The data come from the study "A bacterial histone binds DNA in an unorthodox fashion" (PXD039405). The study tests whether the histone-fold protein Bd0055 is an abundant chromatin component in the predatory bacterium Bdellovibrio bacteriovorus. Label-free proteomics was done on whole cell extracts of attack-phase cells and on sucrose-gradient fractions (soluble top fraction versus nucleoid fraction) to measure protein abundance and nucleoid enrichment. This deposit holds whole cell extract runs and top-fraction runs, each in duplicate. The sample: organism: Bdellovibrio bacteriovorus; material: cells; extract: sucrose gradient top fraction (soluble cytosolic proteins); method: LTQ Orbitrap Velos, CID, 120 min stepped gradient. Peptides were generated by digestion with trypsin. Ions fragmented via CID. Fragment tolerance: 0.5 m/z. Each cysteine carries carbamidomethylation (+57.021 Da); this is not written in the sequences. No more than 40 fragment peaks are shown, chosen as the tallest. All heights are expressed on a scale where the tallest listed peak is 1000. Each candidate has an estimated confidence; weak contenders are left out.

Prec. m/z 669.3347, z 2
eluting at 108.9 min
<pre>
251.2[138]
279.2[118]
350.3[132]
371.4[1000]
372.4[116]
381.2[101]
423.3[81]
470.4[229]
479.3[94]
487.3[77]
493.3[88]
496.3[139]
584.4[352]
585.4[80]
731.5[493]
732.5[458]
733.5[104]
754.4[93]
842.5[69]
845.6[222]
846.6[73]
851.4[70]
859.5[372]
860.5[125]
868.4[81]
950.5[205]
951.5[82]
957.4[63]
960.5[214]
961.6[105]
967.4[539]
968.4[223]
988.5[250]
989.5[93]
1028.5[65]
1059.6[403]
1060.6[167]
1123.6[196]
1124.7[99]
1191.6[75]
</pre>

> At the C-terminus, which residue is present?
It is arginine (R).

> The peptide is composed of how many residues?
Length: 11 residues.

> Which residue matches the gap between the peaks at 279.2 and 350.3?
The peaks are 71.1 apart, matching alanine (A) with residue mass 71.0.

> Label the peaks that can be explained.
| m/z | ion |
|---|---|
| 251.2 | a2 |
| 279.2 | b2 |
| 350.3 | b3 |
| 371.4 | y3 |
| 372.4 | y3 13C |
| 470.4 | y4 |
| 479.3 | b4 |
| 584.4 | y5 |
| 585.4 | y5 13C |
| 731.5 | y6 |
| 754.4 | b6 |
| 842.5 | y7-17 |
| 851.4 | b7-17 |
| 859.5 | y7 |
| 860.5 | y7 13C |
| 868.4 | b7 |
| 950.5 | b8-17 |
| 951.5 | b8-17 13C |
| 967.4 | b8 |
| 968.4 | b8 13C |
| 988.5 | y8 |
| 989.5 | y8 13C |
| 1059.6 | y9 |
| 1060.6 | y9 13C |

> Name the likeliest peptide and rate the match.
MFAEQFNVPVR, 0.99

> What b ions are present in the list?
b2, b3, b4, b6, b7 and b8.